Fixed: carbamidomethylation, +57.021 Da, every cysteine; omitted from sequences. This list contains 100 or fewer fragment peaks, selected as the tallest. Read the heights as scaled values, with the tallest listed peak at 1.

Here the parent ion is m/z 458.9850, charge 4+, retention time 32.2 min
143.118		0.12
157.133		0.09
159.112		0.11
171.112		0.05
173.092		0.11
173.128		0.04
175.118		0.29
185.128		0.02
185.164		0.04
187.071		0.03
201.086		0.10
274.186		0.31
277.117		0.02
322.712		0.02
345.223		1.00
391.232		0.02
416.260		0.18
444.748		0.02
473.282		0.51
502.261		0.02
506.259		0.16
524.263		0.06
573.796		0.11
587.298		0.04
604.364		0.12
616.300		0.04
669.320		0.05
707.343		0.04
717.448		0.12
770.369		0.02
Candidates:
1) KVYDYTKFEGEGAAVR	99%
Modifications: none
Elemental formula: C83H125N21O26
Bonds covered: 10 of 15
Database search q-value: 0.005
Residues the ladder does not order: K1-Y3, K7-G10
Peak identities:
y1: 175.118
y2: 274.186
y3: 345.223
y4: 416.260
y5: 473.282
b3: 391.232
b4: 506.259
b5: 669.320
b6: 770.369
b10++: 616.300
y11-H2O++: 573.796
int AV-CO: 143.118
int AV: 171.112
int EG: 187.071
int FE: 277.117

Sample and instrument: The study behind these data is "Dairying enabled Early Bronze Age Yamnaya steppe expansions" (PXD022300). Sample conditions: organism: Homo sapiens; material: dental calculus (ancient). Protein cleavage by trypsin. Measured on Q Exactive HF.